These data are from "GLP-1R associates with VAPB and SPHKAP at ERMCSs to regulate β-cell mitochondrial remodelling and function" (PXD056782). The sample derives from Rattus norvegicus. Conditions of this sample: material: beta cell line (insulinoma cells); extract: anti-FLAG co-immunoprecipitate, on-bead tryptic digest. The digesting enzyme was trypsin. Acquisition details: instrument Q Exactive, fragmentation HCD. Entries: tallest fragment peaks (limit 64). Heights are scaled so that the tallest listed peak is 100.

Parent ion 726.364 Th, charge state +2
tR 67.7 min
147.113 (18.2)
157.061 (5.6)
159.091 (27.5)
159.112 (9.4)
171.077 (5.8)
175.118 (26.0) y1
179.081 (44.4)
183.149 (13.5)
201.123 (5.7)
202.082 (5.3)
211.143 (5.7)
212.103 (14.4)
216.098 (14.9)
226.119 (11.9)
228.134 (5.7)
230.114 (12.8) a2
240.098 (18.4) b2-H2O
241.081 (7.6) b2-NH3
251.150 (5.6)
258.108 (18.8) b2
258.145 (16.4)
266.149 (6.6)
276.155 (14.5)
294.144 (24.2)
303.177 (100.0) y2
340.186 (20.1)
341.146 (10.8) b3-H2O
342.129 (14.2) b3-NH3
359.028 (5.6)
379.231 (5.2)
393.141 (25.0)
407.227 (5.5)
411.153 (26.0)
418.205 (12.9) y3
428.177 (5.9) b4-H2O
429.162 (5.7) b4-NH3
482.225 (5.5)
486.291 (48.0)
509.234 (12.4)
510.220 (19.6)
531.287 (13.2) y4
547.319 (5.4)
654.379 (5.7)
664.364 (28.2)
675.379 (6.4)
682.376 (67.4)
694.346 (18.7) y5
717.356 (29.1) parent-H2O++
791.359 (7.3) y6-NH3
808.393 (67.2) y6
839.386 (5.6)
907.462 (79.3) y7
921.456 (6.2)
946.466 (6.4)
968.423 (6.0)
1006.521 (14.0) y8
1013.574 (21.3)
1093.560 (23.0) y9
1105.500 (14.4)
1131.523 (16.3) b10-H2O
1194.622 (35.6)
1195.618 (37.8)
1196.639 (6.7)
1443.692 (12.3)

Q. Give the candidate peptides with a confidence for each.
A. QETSVVNYIDQR [99%]